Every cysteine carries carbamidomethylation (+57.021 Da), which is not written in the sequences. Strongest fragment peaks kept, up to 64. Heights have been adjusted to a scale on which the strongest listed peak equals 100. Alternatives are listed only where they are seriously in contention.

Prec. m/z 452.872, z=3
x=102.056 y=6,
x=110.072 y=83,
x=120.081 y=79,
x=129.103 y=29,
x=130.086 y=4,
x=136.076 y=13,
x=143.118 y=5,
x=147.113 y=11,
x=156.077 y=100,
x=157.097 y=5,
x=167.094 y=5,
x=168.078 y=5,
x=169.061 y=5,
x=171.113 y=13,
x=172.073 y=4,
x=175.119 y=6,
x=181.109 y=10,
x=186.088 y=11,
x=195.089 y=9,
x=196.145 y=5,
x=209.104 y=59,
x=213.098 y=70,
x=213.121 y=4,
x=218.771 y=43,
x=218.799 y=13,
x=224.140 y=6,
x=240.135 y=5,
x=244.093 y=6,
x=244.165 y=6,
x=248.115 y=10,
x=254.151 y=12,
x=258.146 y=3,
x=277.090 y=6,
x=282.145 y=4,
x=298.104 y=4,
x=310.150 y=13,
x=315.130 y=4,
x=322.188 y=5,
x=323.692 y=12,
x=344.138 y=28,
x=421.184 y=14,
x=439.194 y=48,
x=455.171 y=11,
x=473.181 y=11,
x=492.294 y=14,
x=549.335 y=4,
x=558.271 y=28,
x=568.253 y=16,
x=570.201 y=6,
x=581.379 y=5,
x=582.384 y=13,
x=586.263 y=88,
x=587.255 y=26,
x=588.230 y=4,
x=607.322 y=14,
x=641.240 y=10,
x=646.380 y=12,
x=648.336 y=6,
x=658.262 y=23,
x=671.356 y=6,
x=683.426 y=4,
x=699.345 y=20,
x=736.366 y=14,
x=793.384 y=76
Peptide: HATEFLANEMGH
Confidence: 99%
Modifications: none
Elemental formula: C58H85N17O19S
Calculated monoisotopic mass: 1355.5928 Da
Cleavages seen: 9 of 11
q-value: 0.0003
Species: Drosophila melanogaster
Matched peaks: 156.077 [y1], 586.263 [b5], 110.072 [immonium H], 120.081 [immonium F], 213.098 [y2], 209.104 [b2], 439.194 [b4], 344.138 [y3], 558.271 [a5], 658.262 [y6], 699.345 [b6], 568.253 [b5-H2O], 421.184 [b4-H2O], 310.150 [b3], 473.181 [y4], 455.171 [y4-H2O], 186.088 [int(AN)], 181.109 [a2], 641.240 [y6-NH3], 195.089 [y2-H2O], 102.056 [immonium E], 570.201 [y5-NH3], 244.093 [int(NE)], 671.356 [a6], 315.130 [int(ANE)]

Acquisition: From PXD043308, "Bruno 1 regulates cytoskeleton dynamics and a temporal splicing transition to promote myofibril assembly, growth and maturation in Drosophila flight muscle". The material is from Drosophila melanogaster. The digesting enzyme was trypsin. Fragmentation was carried out by HCD, with Q Exactive HF as the instrument.